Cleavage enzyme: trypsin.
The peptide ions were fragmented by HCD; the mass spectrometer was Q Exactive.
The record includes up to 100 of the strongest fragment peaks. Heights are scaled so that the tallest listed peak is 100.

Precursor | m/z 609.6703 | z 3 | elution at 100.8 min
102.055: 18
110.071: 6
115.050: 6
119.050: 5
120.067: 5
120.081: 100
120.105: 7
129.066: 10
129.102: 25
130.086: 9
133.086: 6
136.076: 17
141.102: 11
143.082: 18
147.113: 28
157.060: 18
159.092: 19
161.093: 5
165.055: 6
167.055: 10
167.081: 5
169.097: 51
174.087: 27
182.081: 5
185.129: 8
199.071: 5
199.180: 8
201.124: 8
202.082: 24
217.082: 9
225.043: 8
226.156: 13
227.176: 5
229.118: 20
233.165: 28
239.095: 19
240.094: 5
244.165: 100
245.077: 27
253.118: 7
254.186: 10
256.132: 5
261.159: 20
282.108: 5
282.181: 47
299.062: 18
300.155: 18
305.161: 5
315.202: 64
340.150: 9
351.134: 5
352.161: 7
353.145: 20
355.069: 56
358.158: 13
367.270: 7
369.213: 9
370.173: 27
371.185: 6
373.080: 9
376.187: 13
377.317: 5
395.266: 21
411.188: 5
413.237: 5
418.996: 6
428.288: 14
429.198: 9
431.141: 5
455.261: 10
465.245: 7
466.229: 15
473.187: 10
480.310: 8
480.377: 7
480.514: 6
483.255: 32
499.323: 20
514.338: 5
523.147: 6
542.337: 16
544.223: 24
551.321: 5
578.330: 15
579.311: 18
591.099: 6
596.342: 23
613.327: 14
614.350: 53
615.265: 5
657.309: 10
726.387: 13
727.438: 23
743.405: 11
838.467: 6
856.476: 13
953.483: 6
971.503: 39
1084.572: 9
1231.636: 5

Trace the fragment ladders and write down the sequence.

The precursor ion at m/z 609.6703 carries charge 3+, so its neutral mass is 1825.989 Da.

Reading the y ions from the C-terminus, with water plus a proton (19.018) as the start:
y1 147.113: +128.095 = K
y2 244.165: +97.052 = P
y3 315.202: +71.037 = A
y4 428.288: +113.086 = L/I
y5 499.323: +71.035 = A
y6 614.350: +115.027 = D
y7 727.438: +113.088 = L/I
From the last y ion to the whole peptide (MH+): 1099.56 = a gap, left open

b ions: N-terminus first, starting mass one proton (1.007):
b2 202.082: +201.075 = a gap (could be N + S, in either order)
b4 370.173: +168.091 = a gap (could be A + P, in either order)
b5 483.255: +113.082 = L/I
b6 596.342: +113.087 = L/I
b7 743.405: +147.063 = F
b8 856.476: +113.071 = L/I
b9 971.503: +115.027 = D

Across the two ladders, b 971.503 to the complement of y 727.438: 129.06 = E

Reading, N- to C-terminus: [201.075][168.091]LLFLDELDALAPK (unresolved stretches are given as masses). Leu and Ile weigh the same, so both are written L.

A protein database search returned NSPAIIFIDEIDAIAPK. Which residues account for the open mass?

NS accounts for the 201.075 gap (calc. 201.075).
PA accounts for the 168.091 gap (calc. 168.090).
Whole peptide: calculated 1825.983 Da, measured 1825.989.

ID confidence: almost certain, 99%
Fragment ions: 102.055: imm(E); 120.081: imm(F); 129.102: y1-H2O; 130.086: y1-NH3; 141.102: internal-PA-CO; 147.113: y1; 169.097: internal-PA; 174.087: a2; 185.129: internal-AI; 199.180: internal-II-CO; 201.124: internal-ID-CO; 202.082: b2; 217.082: internal-DE-CO; 226.156: y2-H2O; 227.176: internal-II; 229.118: internal-ID; 233.165: internal-IF-CO; 244.165: y2; 245.077: internal-DE; 261.159: internal-IF; 282.108: b3-NH3; 282.181: internal-PAI; 300.155: internal-IDA; 315.202: y3; 340.150: internal-IDE-H2O; 352.161: b4-H2O; 353.145: b4-NH3; 358.158: internal-IDE; 369.213: internal-SPAI; 370.173: b4; 376.187: internal-FID; 395.266: internal-PAII; 413.237: internal-IDAI; 428.288: y4; 429.198: internal-EIDA; 455.261: a5; 465.245: b5-H2O; 466.229: b5-NH3; 473.187: internal-DEID; 483.255: b5; 499.323: y5; 542.337: internal-PAIIF; 578.330: b6-H2O; 579.311: b6-NH3; 596.342: b6; 614.350: y6; 726.387: b7-NH3; 727.438: y7; 743.405: b7; 838.467: b8-H2O; 856.476: b8; 953.483: y9-H2O; 971.503: b9; 1084.572: y10; 1231.636: y11